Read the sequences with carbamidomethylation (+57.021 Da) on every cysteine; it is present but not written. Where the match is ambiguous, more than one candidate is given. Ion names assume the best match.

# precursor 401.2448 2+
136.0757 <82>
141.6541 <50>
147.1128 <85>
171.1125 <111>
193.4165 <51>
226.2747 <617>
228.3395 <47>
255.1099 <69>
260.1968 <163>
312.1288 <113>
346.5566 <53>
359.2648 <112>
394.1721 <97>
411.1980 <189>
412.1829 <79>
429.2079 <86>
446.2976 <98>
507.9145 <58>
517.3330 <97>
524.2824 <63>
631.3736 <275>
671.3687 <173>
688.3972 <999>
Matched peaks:
147.11: y1
260.20: y2
359.26: y3
446.30: y4
517.33: y5
631.37: y6
688.40: y7
171.11: b2
671.37: y7-NH3
524.28: b6-H2O
Best hit: IGNASVIK
ID confidence: 99%
Next best: none in contention
PTMs: none
Cleavages seen: 7 of 7
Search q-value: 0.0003
Protein match: Pyruvate kinase (CHLRE_12g533550v5, A8IVR6)
Protein positions: 496-503
Measured neutral mass: 800.475 Da
Order not shown by the fragments: none

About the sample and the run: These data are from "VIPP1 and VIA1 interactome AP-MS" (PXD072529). Organisms in this study: Synechocystis sp. PCC 6803 and Chlamydomonas reinhardtii. Sample conditions: extract: co-immunoprecipitation eluate, in-gel trypsin digest. The proteins had been digested by trypsin. Fragmented using HCD.